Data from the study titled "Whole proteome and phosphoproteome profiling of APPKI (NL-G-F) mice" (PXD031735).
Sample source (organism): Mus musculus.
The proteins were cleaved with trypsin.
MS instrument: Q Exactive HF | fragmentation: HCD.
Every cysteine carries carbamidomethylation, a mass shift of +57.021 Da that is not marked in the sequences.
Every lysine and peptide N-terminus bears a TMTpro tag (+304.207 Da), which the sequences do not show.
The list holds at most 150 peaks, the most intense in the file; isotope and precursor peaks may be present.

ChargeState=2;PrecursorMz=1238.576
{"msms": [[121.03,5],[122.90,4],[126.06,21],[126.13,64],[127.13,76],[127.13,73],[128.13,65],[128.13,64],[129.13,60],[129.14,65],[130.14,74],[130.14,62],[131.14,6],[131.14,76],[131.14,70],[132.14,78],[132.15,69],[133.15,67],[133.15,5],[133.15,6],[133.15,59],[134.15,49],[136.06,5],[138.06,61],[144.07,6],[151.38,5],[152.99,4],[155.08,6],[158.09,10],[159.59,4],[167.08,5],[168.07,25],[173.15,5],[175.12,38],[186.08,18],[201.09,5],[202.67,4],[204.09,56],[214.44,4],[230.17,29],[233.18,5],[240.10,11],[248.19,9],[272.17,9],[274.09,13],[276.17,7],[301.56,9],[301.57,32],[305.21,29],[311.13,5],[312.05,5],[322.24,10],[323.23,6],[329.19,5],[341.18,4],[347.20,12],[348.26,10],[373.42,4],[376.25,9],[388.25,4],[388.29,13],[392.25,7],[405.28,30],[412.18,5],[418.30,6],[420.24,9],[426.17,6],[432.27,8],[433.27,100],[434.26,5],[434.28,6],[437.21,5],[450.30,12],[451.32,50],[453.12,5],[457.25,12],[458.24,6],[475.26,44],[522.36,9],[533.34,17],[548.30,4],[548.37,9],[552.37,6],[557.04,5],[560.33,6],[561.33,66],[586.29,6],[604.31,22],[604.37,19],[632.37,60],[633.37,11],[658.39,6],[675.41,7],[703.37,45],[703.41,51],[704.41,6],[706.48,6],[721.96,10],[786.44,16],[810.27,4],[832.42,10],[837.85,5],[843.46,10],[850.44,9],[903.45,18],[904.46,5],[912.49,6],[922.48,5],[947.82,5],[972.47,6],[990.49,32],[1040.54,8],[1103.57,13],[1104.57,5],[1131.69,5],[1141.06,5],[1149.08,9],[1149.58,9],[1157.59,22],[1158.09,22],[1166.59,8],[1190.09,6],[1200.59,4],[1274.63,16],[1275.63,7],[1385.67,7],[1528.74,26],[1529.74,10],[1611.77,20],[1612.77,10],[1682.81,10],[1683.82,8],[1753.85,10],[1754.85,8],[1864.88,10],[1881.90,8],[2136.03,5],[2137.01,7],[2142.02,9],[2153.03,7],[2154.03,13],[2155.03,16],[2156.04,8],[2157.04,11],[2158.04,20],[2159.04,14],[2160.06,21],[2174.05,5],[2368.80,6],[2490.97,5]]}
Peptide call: QQAAM[+15.9949]GS[+79.9663]QGNLSAEVEQATR [99%]
Modifications: oxidation on M5 and phosphorylation on S7; Elemental formula: C90[13C]7H164N29[15N]2O40PS; Explained intensity: 67%; Bonds covered: 16 of 19; Source protein: V-type proton ATPase subunit G 2 (Atp6v1g2, Q9WTT4); Location: 59-78; Species: Mus musculus; Measured neutral mass: 2475.137 Da
Marked peaks: reporter (126.13); reporter (127.13); reporter (127.13); reporter (128.13); reporter (128.13); reporter (129.13); reporter (129.14); reporter (130.14); reporter (130.14); reporter (131.14); reporter (131.14); reporter (131.14); reporter (132.14); reporter (132.15); reporter (133.15); reporter (133.15); reporter (133.15); reporter (133.15); reporter (134.15); y1-NH3 (158.09); y1 (175.12); internal AE (201.09); y2 (276.17); intact tag (305.21); y3-H2O (329.19); y3 (347.20); a1 (405.28); b1 (433.27); b1 iso1 (434.28); y4-H2O (457.25); y4-NH3 (458.24); y4 (475.26); a2 (533.34); b2 (561.33); y5-H2O (586.29); y5 (604.31); a3 (604.37); b3 (632.37); b3 iso1 (633.37); a4 (675.41); y6 (703.37); b4 (703.41); b4 iso1 (704.41); b5-CH4SO (786.44); y7 (832.42); b6-CH4SO (843.46); b5 (850.44); y8 (903.45); y8 iso1 (904.46); y9-H2O (972.47); y9 (990.49); y10 (1103.57); y10 iso1 (1104.57); y11-NH3 (1200.59); y12 (1274.63); y12 iso1 (1275.63); y13-NH3 (1385.67); y15-H3PO4 (1528.74); y15-H3PO4 iso1 (1529.74)